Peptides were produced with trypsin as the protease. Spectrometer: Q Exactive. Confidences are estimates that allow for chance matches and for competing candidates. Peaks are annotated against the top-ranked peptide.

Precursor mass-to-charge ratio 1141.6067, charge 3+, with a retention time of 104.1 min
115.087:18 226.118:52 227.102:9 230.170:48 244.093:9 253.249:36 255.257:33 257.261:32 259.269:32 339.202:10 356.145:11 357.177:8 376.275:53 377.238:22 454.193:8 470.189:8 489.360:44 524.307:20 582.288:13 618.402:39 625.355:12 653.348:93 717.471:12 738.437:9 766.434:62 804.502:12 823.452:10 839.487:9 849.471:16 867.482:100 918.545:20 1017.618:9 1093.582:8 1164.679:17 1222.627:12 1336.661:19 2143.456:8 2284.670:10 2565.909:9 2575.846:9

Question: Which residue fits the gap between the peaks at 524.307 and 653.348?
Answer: Difference 129.041, in line with glutamate (E) (residue mass 129.043).

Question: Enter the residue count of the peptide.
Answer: The peptide has 25 residues.

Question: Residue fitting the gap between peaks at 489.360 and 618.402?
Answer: With a residue mass of 129.043, glutamate (E) matches the gap of 129.042.

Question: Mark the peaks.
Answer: 226.118 PQ internal, 227.102 PE internal, 230.170 tag ion, 244.093 EN internal, 339.202 PQL internal, 356.145 PEE internal, 357.177 LQD internal, 376.275 y_1, 377.238 b_1, 470.189 PEEN internal, 489.360 y_2, 524.307 b_2, 582.288 PQLQD internal, 618.402 y_3, 625.355 a_3, 653.348 b_3, 717.471 y_4, 738.437 a_4, 766.434 b_4, 804.502 y_5, 839.487 a_5, 849.471 b_5-H2O, 867.482 b_5, 918.545 y_6, 1017.618 y_7, 1093.582 b_7, 1164.679 y_8, 1222.627 b_8, 1336.661 b_9

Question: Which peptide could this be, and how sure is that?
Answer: [TMT6plex]-FFEITPEENPQLQDLDIFVNSVEIK[TMT6plex], probability 0.99

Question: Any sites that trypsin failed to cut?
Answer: No.

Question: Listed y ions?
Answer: y1, y2, y3, y4, y5, y6, y7 and y8.